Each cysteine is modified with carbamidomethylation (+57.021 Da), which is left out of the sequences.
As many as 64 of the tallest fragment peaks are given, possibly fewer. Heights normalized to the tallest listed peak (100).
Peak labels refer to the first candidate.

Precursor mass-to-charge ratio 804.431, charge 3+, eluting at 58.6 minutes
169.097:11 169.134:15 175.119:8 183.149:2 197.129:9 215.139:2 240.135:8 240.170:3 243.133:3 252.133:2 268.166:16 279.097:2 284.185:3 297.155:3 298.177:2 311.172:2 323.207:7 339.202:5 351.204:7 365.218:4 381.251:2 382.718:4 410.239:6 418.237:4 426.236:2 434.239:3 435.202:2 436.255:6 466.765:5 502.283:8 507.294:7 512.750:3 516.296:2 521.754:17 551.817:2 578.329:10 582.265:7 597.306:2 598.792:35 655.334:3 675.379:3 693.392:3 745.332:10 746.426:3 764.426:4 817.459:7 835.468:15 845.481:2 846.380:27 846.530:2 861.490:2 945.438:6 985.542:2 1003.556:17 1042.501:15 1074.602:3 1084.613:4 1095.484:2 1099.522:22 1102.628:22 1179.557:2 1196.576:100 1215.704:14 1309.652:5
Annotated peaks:
m/z 169.097: b3-H2O 2+
m/z 169.134: internal PV-CO
m/z 175.119: y1
m/z 197.129: internal PV
m/z 240.135: b2-H2O
m/z 252.133: internal PGP
m/z 268.166: internal APV
m/z 298.177: internal PVT
m/z 311.172: internal AAAP
m/z 339.202: internal APVA
m/z 351.204: internal PGPV
m/z 365.218: internal PAPV
m/z 381.251: internal PAVL
m/z 382.718: b8 2+
m/z 410.239: internal PVAAA
m/z 418.237: b9 2+
m/z 426.236: b4
m/z 435.202: y3
m/z 436.255: internal PAPVA
m/z 466.765: b10 2+
m/z 502.283: b11 2+
m/z 507.294: internal PAPVAA
m/z 512.750: y8-H2O 2+
m/z 521.754: y8 2+
m/z 551.817: b12 2+
m/z 582.265: y4
m/z 598.792: y10 2+
m/z 655.334: y11 2+
m/z 675.379: b7-H2O
m/z 693.392: b7
m/z 745.332: y5
m/z 746.426: b8-H2O
m/z 764.426: b8
m/z 817.459: b9-H2O
m/z 835.468: b9
m/z 846.380: y6
m/z 945.438: y7
m/z 985.542: b11-H2O
m/z 1003.556: b11
m/z 1042.501: y8
m/z 1084.613: b12-H2O
m/z 1099.522: y9
m/z 1102.628: b12
m/z 1179.557: y10-NH3
m/z 1196.576: y10
m/z 1215.704: b13
m/z 1309.652: y11
Suggested sequence: EKPAPVAAAPAVLPGPVTYFMER, probability 99%
Molecular formula: C112H175N27O30S
Share of listed intensity explained: 90%
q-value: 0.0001
Protein: Lipoprotein (MXAN_1539, Q1DC33)
Position in protein: 101-123
Species: Myxococcus xanthus
Observed mass: 2410.271 Da
Order taken from the database: E1-A4, P5-A7, M21-E22

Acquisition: Sample source (organism): Myxococcus xanthus DK 1622. Sample details: strain: DK1622 derivative. Protein cleavage by trypsin. The spectra were recorded on Q Exactive.